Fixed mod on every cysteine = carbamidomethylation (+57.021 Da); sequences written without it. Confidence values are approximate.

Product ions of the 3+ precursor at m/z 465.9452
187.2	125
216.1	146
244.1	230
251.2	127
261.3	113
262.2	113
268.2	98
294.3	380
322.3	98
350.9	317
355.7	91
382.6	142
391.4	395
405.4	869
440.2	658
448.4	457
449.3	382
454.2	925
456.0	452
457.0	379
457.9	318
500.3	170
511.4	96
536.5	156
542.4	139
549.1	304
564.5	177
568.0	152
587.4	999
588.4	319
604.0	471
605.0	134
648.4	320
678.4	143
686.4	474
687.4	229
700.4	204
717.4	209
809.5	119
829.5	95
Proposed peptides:
1) (-17.03)-QKLSKLQTIEPK (fairly confident, 95%)
Elemental formula: C63H110N16O19
Mass error: +0.3 ppm
Intensity explained: 37%
Protein's organism: Homo sapiens
Neutral mass: 1394.814 Da
Order taken from the database: Q1-S4, K5-Q7, P11-K12
Explained peaks: 187.2 y3++ | 244.1 y2 | 294.3 y5++ | 405.4 b7++ | 440.2 b4 | 456.0 b8++ | 568.0 b10-H2O++ | 587.4 y5 | 588.4 y5 isotope | 809.5 b7

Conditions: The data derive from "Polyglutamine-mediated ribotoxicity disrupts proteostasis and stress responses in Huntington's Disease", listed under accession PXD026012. The study covers Homo sapiens and Mus musculus. Experimental condition: method: CID, ion trap MS/MS peak list (MaxQuant). The protein sample was treated with trypsin for digestion. MS2 resolution: low (0.5 m/z tolerance).